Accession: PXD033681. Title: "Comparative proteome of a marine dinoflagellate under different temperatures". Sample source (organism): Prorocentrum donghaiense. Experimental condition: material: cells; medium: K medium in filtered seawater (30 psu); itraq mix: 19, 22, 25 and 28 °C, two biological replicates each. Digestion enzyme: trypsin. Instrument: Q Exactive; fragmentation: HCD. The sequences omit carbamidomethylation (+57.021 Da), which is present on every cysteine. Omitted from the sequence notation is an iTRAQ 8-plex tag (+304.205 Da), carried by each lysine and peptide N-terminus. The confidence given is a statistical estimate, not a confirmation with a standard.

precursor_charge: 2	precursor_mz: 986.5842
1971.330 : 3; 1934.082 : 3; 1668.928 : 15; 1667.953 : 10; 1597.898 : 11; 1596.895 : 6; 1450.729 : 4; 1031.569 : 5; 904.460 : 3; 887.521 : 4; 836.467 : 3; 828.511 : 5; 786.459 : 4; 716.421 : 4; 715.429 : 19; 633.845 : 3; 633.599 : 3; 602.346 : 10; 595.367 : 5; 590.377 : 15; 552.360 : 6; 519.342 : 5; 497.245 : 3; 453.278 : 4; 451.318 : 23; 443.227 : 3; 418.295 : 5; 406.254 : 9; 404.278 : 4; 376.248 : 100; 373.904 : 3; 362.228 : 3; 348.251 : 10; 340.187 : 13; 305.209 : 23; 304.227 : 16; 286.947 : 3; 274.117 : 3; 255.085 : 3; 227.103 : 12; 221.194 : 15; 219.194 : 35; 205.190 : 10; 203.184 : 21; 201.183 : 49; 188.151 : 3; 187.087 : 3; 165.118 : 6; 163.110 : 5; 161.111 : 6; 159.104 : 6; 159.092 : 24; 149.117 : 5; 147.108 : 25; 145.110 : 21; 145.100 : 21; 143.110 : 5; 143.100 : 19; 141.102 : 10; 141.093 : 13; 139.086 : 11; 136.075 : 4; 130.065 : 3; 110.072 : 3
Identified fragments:
- y1, 451.318
- y2, 552.360
- y4, 786.459
- y5, 887.521
- y7, 1031.569
- y12, 1596.895
- b1, 376.248
- b3, 602.346
- b4, 715.429
- b5, 828.511
- a1, 348.251
- internal PEL, 340.187
- imm Y, 136.075
- y12 isotope, 1597.898
Potential peptides:
#1 APELLLGSTAYTK [almost certain]
Theoretical neutral mass: 1971.1502 Da; Matched intensity: 31%; Observed mass: 1971.154 Da; Stretches of unproven order: P2-E3, G7-S8, A10-Y11